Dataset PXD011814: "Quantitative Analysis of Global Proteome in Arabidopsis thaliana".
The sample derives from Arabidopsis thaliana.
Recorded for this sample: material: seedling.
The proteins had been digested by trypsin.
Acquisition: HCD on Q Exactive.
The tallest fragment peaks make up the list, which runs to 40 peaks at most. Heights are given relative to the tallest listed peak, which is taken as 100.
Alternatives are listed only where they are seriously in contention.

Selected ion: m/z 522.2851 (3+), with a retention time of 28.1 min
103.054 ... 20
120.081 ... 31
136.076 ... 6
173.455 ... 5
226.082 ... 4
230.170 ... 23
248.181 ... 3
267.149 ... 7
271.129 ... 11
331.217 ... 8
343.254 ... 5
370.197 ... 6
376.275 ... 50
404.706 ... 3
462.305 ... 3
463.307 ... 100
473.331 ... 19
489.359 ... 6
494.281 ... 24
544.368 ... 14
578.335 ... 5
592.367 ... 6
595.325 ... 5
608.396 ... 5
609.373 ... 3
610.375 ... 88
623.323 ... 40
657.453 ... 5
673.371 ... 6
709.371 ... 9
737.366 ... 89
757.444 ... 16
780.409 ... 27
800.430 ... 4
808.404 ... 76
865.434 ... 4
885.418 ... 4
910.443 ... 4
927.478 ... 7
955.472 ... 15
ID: [TMT6plex]-TYENAFFSK[TMT6plex] 99%
Calculated monoisotopic mass: 1563.8339 Da
Precursor error: -0.3 ppm
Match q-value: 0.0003
Neutral mass: 1563.833 Da
Stretches of unproven order: none
Ion assignments:
y2 463.307
b4 737.366
y3 610.375
b5 808.404
y1 376.275
b3 623.323
immonium F 120.081
a5 780.409
b2 494.281
cleaved tag 230.170
y4 757.444
b6 955.472
a4 709.371
b1 331.217
a6 927.478
immonium Y 136.076
y3-H2O 592.367
a3 595.325